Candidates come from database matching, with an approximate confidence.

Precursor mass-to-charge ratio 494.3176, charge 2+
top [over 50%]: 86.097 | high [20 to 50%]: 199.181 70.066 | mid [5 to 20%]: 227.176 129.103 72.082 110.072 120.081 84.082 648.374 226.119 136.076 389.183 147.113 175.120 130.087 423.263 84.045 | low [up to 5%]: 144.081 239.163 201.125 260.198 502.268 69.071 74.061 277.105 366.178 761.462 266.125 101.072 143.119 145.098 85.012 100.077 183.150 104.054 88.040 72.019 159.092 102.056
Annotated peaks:
147.113,y1
260.198,y2
423.263,y3
648.374,y5
761.462,y6
227.176,b2
129.103,y1-18
130.087,y1-17
199.181,a2
226.119,internal PQ
389.183,internal PQY
502.268,internal IPQY
70.066,immonium P
84.045,immonium Q-17
84.082,immonium K-17
86.097,immonium L/I
101.072,immonium Q
136.076,immonium Y
Rank 1: ILIPQYLK
Posterior probability: 0.98
Molecular formula: C49H82N10O11; Monoisotopic mass: 986.6165 Da; Precursor mass error: +4.2 ppm; Intensity explained: 72%; Backbone bonds with an ion: 5 of 7; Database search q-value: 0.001; Source protein: Transcriptional regulator MraZ (mraZ, Q1Q6B8); Species: Kuenenia stuttgartiensis; Residues the ladder does not order: P4-Q5

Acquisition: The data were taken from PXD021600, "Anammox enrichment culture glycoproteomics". Species in the dataset: Candidatus Kuenenia stuttgartensis and Candidatus Brocadia sapporoensis. The study characterises the surface-layer protein glycosylation of anammox bacteria, mainly Ca. Kuenenia stuttgartiensis, using a new untargeted glycoproteomics approach that bins glycan masses from high-resolution shotgun proteomics data. Enrichment culture biomass and a gel-isolated putative surface-layer protein of Ca. Brocadia sapporoensis were analysed. Recorded for this sample: material: enrichment culture biomass. The protein sample was treated with trypsin for digestion. Fragmentation: HCD; instrument: Q Exactive.